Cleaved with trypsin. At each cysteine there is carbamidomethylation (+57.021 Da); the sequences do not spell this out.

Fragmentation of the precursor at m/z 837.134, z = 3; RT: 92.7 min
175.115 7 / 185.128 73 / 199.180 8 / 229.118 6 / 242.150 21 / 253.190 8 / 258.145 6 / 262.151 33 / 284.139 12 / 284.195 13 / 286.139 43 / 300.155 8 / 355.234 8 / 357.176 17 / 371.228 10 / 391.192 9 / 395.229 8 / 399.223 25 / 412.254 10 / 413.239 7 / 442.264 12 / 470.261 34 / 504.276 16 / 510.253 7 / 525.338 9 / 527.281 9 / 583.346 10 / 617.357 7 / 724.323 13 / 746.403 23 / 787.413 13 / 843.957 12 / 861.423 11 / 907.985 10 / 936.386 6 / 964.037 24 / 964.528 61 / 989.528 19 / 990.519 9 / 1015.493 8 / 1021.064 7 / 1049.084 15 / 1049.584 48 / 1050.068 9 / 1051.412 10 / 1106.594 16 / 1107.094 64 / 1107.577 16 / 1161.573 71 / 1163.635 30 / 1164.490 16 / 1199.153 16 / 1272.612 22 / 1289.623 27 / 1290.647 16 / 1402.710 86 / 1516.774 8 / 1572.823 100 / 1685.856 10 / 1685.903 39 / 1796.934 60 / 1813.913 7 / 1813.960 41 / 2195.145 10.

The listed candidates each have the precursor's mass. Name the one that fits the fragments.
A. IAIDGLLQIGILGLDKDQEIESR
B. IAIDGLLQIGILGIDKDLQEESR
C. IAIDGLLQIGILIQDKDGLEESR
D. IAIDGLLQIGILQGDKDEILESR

Candidate D.

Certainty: confident, 99%
Annotation:
262.151: y(2)
391.192: y(3)
504.276: y(4)
617.357: y(5)
746.403: y(6)
861.423: y(7)
989.528: y(8)
1161.573: y(10)
1289.623: y(11)
1402.710: y(12)
1572.823: y(14)
1685.903: y(15)
1813.960: y(16)
964.037: y(17)(2+)
1049.084: y(19)(2+)
1106.594: y(20)(2+)
185.128: b(2)
413.239: b(4)
470.261: b(5)
583.346: b(6)
1272.612: y(11)-NH3
1796.934: y(16)-NH3
2195.145: y(20)-NH3
395.229: b(4)-H2O
442.264: a(5)
229.118: ID internal
242.150: LQ internal
284.195: GLL internal
286.139: IDG internal
300.155: AID internal
355.234: LLQ internal
357.176: AIDG internal
399.223: IDGL internal
412.254: GLLQ internal